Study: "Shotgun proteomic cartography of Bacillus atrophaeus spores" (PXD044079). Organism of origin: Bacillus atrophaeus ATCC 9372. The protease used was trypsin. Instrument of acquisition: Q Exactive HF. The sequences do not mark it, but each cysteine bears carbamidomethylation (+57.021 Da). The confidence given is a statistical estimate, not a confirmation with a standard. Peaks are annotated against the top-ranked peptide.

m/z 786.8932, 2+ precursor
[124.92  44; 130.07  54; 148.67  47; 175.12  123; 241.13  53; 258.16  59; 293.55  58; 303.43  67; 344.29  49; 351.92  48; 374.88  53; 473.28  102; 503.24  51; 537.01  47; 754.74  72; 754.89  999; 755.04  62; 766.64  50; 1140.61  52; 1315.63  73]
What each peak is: 175.12 = y1; 241.13 = b2-NH3; 258.16 = b2; 754.89 = precursor-CH4SO 2+; 1315.63 = y12
Suggested sequence: TRPIESQAPGVM(ox)DR, probability 60%
Measured neutral mass: 1571.772 Da